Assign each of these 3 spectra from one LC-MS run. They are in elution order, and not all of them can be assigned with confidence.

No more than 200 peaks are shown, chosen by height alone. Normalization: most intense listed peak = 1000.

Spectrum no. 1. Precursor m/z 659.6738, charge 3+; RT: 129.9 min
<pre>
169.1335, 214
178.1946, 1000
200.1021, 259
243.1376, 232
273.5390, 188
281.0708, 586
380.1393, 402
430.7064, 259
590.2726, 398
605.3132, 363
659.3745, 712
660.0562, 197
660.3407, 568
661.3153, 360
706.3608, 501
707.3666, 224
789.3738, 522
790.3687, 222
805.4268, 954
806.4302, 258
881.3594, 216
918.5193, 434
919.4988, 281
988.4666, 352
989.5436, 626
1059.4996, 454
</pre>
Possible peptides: {"C[+39.9949]HVPLAQAQALVTSELEK": "likely"}
Observed mass: 1976.000 Da
Matched peaks: 200.1021 (int(AQ)); 281.0708 (b2); 380.1393 (b3); 430.7064 (b8 2+); 590.2726 (b5); 605.3132 (y5); 661.3153 (b6); 706.3608 (y6); 707.3666 (y6 M+1); 789.3738 (b7); 805.4268 (y7); 806.4302 (y7 M+1); 918.5193 (y8); 988.4666 (b9); 989.5436 (y9); 1059.4996 (b10)

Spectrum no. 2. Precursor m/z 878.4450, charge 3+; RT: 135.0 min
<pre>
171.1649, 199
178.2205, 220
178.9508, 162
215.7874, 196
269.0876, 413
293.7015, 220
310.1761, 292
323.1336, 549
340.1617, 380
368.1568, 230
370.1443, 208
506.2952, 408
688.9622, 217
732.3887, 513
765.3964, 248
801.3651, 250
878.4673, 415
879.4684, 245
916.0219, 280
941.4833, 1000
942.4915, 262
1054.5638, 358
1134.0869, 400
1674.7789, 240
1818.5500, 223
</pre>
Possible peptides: {"GD[-18.0106]NVYEFHLEFLDLVKPEPVYK": "toss-up"}
Observed mass: 2632.313 Da
Matched peaks: 269.0876 (b3); 310.1761 (y2); 340.1617 (a4); 368.1568 (b4); 506.2952 (y4); 732.3887 (y6); 1674.7789 (b14)

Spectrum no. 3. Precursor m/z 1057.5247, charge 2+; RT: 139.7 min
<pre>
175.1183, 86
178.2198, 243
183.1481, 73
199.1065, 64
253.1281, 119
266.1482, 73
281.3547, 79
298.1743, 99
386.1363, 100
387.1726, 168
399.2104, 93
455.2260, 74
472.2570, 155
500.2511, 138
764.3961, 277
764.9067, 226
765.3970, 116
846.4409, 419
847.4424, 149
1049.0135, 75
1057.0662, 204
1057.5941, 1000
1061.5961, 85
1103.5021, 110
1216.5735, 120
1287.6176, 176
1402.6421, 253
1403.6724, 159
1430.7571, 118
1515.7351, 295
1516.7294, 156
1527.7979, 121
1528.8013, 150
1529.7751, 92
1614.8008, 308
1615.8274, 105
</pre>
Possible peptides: {"TPMGIVLDALEQQEEGIN[+0.9840]R": "likely", "TPMGIVLDALEQQ[+0.9840]EEGINR": "long shot", "TPMGIVLDALEQ[+0.9840]QEEGINR": "long shot"}
Too few site-determining ions to place the modification firmly.
Protein: PRA1 family protein 3 (ARL6IP5, O75915) | Observed mass: 2113.035 Da
Matched peaks, assuming the first: 175.1183 (y1); 199.1065 (b2); 387.1726 (b4); 472.2570 (a5); 500.2511 (b5); 1049.0135 (parent-NH3 2+); 1103.5021 (y9); 1216.5735 (y10); 1287.6176 (y11); 1402.6421 (y12); 1515.7351 (y13); 1516.7294 (y13 M+1); 1614.8008 (y14)

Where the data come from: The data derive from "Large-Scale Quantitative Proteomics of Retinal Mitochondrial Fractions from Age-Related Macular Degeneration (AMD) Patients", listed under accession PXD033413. The sample material stems from Homo sapiens. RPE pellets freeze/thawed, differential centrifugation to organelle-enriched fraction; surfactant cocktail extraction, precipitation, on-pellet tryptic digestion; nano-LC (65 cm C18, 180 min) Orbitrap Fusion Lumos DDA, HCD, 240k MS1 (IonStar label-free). Sample details: material: retinal pigment epithelium, organelle-enriched fraction; clinical group: no AMD (Minnesota Grading System stage 1). Digestion was done with trypsin. Tandem mass spectra were obtained on Orbitrap Fusion Lumos.